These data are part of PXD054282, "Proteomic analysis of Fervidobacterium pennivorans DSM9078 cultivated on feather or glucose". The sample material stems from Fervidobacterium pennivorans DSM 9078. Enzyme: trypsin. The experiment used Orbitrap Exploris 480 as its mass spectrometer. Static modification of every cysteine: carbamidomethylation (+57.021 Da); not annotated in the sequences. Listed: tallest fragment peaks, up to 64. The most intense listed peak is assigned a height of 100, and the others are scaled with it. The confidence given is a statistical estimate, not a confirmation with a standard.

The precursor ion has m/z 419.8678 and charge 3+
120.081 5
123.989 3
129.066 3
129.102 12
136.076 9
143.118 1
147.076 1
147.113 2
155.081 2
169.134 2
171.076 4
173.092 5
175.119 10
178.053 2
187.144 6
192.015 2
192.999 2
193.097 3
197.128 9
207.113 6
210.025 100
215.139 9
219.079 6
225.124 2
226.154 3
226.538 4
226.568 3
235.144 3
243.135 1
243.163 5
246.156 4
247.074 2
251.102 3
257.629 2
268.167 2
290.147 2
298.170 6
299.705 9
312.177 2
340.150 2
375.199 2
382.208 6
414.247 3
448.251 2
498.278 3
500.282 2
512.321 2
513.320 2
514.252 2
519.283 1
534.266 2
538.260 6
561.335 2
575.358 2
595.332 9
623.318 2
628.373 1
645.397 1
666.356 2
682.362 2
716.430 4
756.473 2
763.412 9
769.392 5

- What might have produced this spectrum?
  * EIDMSSPSVHR, almost certain, 99%

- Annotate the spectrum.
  [(175.119, "y1+"), (595.332, "y5+"), (215.139, "a2+"), (298.170, "y5++"), (769.392, "y7+"), (498.278, "y4+"), (225.124, "b2-H2O+"), (682.362, "y6+"), (340.150, "b3-H2O+"), (312.177, "y2+"), (243.135, "b2+")]

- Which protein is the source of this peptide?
  Hydrogenase, Fe-only (Ferpe_0292, H9UA90), residues 131 to 141.

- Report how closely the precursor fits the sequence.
  The expected m/z is 419.8679, making the error -0.3 ppm.